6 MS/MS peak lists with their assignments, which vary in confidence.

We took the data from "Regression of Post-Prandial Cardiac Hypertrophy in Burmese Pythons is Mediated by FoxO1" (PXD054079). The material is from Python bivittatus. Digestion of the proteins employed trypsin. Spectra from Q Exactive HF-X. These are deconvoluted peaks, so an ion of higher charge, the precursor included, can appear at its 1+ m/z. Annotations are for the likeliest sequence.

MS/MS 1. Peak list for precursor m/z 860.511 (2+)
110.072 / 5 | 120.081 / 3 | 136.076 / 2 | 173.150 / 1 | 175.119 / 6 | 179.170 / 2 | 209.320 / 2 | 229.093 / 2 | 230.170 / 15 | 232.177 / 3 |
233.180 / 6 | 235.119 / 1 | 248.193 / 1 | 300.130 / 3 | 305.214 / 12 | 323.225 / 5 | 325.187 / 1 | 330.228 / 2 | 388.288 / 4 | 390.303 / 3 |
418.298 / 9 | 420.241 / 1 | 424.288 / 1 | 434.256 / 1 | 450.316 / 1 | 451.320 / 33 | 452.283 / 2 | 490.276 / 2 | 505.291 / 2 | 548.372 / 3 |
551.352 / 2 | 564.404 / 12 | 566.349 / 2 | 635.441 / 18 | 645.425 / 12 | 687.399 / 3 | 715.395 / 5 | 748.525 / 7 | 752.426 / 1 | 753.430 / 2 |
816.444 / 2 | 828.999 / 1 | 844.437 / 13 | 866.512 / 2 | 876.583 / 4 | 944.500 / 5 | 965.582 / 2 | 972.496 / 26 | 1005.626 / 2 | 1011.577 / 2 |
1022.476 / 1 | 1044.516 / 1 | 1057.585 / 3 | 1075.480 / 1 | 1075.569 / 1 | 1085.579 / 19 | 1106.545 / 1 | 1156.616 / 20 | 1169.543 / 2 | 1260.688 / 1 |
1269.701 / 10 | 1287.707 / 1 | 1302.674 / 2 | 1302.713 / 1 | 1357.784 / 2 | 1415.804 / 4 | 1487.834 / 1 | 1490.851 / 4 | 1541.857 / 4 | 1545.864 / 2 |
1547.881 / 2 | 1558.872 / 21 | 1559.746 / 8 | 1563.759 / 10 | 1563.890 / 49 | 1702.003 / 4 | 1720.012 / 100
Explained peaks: 451.320 y1, 564.404 y2, 635.441 y3, 748.525 y4, 876.583 y5, 1005.626 y6, 1302.713 y9, 418.298 b1, 715.395 b4, 844.437 b5, 972.496 b6, 1085.579 b7, 1156.616 b8, 1269.701 b9, 390.303 a1, 687.399 a4, 816.444 a5, 944.500 a6, 1057.585 a7, 1720.012 prec, 305.214 tag ion
Putative peptide: [TMTpro]-LD[Dehydrated]EAEQIALK[TMTpro] (55%); or [TMTpro]-LDE[Dehydrated]AEQIALK[TMTpro] (15%); or [TMTpro]-LDE[Dehydrated]AEQLALK[TMTpro] (15%)

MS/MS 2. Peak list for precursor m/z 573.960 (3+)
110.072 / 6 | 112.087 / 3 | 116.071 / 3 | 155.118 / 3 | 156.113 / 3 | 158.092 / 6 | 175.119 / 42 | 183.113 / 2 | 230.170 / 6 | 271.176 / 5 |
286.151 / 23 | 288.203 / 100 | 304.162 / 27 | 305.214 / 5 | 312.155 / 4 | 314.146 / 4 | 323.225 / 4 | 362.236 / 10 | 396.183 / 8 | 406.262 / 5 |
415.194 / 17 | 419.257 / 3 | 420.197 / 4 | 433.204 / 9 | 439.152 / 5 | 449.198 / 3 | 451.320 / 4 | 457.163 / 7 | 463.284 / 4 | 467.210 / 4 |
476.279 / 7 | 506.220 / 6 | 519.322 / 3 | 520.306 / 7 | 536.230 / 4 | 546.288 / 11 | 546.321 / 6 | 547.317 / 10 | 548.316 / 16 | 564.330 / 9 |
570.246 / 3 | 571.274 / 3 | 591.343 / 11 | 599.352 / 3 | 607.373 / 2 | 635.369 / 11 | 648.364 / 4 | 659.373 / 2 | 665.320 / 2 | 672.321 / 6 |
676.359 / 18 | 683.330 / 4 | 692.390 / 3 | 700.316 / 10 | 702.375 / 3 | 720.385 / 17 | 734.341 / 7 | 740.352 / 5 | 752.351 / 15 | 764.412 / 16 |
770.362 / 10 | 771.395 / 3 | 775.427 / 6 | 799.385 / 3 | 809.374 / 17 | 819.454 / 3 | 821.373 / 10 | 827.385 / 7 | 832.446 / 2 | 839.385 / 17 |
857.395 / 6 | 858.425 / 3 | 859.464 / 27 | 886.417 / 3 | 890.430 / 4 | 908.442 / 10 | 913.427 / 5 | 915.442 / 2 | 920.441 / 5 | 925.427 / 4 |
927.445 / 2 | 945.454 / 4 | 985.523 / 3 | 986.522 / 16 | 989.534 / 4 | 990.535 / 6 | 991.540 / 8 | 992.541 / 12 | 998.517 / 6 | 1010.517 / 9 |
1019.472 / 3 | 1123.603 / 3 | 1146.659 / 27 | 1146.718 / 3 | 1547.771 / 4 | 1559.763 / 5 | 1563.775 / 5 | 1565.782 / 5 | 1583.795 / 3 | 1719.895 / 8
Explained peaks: 175.119 y1, 304.162 y2, 457.163 y3, 570.246 y4, 683.330 y5, 770.362 y6, 857.395 y7, 406.262 b1, 463.284 b2, 564.330 b3, 635.369 b4, 764.412 b5, 158.092 y1-NH3, 286.151 y2-H2O, 439.152 y3-H2O, 665.320 y5-H2O, 752.351 y6-H2O, 839.385 y7-H2O, 420.197 y7-H2O++, 546.321 b3-H2O, 607.373 a4, 467.210 internal SILE[Cation:Al], 112.087 imm. R-NH3, 305.214 tag ion
Putative peptide: [TMTpro]-TGTAEVSSILEER and an aluminium ion in place of three protons (+23.958 Da), position not fixed by the fragments (90%)

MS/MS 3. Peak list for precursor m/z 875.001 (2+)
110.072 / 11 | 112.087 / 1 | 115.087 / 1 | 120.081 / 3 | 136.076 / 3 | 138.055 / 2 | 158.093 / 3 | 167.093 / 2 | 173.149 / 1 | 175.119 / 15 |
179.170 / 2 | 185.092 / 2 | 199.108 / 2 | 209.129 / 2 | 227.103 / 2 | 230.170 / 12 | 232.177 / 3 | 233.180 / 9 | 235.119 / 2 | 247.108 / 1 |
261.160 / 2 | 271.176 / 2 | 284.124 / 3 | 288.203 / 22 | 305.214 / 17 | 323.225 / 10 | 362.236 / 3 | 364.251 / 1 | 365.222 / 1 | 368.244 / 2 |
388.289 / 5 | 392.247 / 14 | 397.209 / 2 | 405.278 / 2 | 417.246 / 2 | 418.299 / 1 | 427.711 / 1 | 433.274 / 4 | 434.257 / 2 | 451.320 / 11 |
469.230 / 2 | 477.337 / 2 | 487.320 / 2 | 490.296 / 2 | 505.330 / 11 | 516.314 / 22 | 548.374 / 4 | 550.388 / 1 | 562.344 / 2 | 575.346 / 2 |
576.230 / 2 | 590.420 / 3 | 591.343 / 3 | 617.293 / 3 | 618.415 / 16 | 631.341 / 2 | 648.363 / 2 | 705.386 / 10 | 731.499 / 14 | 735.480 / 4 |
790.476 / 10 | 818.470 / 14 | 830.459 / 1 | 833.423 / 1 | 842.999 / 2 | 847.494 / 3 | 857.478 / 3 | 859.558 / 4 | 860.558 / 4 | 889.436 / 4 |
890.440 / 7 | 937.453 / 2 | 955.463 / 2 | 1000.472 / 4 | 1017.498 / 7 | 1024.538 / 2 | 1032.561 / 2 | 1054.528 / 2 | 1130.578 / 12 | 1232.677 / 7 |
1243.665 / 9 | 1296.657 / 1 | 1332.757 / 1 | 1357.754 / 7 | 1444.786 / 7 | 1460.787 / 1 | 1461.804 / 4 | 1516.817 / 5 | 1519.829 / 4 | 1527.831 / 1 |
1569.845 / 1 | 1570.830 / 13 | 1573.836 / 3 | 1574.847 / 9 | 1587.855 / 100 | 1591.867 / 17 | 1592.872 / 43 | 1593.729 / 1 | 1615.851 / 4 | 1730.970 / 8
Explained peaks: 175.119 y1, 288.203 y2, 417.246 y3, 516.314 y4, 631.341 y5, 889.436 y8, 1017.498 y9, 1130.578 y10, 1243.665 y11, 392.247 b1, 505.330 b2, 618.415 b3, 731.499 b4, 859.558 b5, 1232.677 b9, 1460.787 b11, 158.093 y1-NH3, 271.176 y2-NH3, 1000.472 y9-NH3, 487.320 b2-H2O, 364.251 a1, 477.337 a2, 590.420 a3, 112.087 imm. R-NH3, 305.214 tag ion, 860.558 b5 M+1, 890.440 y8 M+1
Putative peptide: [TMTpro]-SLLLQGSNDVEIR at M+1 (99%)

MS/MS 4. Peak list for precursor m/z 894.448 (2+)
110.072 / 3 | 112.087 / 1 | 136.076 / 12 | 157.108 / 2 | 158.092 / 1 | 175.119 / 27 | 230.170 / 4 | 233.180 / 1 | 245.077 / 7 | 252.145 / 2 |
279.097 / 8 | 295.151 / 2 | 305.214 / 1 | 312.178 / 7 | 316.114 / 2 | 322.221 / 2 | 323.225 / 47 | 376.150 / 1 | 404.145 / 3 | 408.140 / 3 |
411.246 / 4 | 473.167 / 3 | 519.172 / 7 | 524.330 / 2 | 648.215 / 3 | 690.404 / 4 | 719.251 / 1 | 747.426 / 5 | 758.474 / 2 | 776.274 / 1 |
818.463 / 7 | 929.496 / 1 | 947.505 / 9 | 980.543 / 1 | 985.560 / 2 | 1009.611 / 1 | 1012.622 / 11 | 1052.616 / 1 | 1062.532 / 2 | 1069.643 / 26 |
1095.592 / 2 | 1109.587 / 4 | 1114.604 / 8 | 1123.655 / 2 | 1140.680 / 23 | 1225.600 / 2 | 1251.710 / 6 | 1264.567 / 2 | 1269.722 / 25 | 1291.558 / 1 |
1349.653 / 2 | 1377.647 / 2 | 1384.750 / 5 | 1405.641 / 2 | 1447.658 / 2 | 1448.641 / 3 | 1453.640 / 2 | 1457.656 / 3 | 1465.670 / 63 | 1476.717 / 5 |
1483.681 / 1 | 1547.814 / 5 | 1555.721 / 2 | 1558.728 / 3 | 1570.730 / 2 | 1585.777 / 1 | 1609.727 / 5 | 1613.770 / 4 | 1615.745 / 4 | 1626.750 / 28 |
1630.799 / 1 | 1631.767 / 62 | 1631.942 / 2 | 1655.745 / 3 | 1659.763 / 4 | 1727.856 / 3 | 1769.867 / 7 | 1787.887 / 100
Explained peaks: 175.119 y1, 312.178 y2, 411.246 y3, 524.330 y4, 690.404 y6, 747.426 y7, 818.463 y8, 947.505 y9, 1264.567 b9, 1377.647 b10, 1476.717 b11, 1613.770 b12, 157.108 y1-H2O, 158.092 y1-NH3, 295.151 y2-NH3, 929.496 y9-H2O, 1349.653 a10, 1585.777 a12, 1787.887 prec, 110.072 imm. H, 112.087 imm. R-NH3, 136.076 imm. Y, 305.214 tag ion
Putative peptide: [TMTpro]-DEYEEAGPS[Dehydrated]IVHR (85%); or other (15%)

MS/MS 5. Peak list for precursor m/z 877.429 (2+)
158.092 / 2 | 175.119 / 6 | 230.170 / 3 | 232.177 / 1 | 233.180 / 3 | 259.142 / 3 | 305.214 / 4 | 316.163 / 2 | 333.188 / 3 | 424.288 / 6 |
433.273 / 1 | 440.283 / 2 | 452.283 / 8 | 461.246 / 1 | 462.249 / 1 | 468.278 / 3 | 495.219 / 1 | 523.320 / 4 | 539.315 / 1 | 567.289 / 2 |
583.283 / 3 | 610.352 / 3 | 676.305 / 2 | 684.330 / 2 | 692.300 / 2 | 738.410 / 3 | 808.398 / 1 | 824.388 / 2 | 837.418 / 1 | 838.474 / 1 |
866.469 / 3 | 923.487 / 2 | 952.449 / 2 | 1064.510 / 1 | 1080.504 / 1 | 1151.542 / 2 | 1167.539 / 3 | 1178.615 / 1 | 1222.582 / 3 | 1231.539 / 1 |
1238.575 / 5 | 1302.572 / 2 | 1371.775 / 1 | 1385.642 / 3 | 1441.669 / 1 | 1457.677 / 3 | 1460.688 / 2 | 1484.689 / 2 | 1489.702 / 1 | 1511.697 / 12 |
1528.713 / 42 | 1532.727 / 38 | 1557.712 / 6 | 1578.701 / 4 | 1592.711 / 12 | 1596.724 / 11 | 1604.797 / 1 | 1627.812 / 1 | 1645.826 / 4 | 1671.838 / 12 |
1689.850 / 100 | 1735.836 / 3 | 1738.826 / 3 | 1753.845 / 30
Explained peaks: 175.119 y1, 333.188 y3, 567.289 y5, 1231.539 y11, 1302.572 y12, 452.283 b1, 523.320 b2, 610.352 b3, 738.410 b4, 866.469 b5, 923.487 b6, 158.092 y1-NH3, 259.142 y2-NH3, 316.163 y3-NH3, 1460.688 b11-H2O, 424.288 a1, 838.474 a5, 1753.845 prec, 305.214 tag ion
Putative peptide: [TMTpro]-FASQQGM[Dioxidation]TAYGTR (40%); or other (60%)

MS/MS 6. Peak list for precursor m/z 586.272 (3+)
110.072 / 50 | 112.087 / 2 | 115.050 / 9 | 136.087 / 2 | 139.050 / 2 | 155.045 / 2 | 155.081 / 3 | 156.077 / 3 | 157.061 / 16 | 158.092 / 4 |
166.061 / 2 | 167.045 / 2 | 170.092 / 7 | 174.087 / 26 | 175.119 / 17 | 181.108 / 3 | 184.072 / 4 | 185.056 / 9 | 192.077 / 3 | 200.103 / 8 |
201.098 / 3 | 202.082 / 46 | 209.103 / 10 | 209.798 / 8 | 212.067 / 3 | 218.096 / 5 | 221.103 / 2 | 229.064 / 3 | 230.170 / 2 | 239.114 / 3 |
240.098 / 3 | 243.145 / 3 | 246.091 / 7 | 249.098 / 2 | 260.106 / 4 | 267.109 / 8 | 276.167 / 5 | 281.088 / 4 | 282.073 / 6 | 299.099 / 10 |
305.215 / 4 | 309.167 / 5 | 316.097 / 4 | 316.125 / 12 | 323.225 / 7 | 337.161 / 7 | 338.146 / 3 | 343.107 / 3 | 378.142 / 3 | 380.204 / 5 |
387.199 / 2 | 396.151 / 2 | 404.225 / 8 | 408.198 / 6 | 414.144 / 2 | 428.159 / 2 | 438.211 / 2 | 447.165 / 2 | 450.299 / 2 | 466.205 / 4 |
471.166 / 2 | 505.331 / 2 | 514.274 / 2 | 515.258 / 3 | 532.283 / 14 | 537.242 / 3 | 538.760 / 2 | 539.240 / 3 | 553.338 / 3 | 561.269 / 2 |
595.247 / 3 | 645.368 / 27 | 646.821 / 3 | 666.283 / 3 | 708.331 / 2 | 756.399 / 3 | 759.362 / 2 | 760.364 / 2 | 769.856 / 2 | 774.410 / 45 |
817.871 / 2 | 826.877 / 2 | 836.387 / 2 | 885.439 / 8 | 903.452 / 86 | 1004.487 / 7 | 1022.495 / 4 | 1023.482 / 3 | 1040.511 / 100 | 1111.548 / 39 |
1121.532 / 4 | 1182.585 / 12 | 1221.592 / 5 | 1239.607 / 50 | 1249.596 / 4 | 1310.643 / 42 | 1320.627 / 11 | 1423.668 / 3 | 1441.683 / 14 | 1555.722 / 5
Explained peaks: 175.119 y1, 276.167 y2, 404.225 y3, 532.283 y4, 645.368 y5, 774.410 y6, 903.452 y7, 1040.511 y8, 1111.548 y9, 1182.585 y10, 1239.607 y11, 1310.643 y12, 1441.683 y13, 1555.722 y14, 202.082 b2, 316.125 b3, 447.165 b4, 158.092 y1-NH3, 387.199 y3-NH3, 514.274 y4-H2O, 515.258 y4-NH3, 756.399 y6-H2O, 885.439 y7-H2O, 1022.495 y8-H2O, 1023.482 y8-NH3, 1221.592 y11-H2O, 646.821 y12-H2O++, 1423.668 y13-H2O, 769.856 y14-NH3++, 184.072 b2-H2O, 185.056 b2-NH3, 299.099 b3-NH3, 174.087 a2, 181.108 internal AH-CO, 200.103 internal AGA, 209.103 internal AH, 218.096 internal NM-CO, 239.114 internal HE-CO, 246.091 internal NM, 249.098 internal HE-H2O, 260.106 internal MAG, 267.109 internal HE, 337.161 internal GAAH, 338.146 internal AHE, 378.142 internal HEE-H2O, 396.151 internal HEE, 110.072 imm. H, 112.087 imm. R-NH3
Putative peptide: NSNMAGAAHEELQQTR (99%)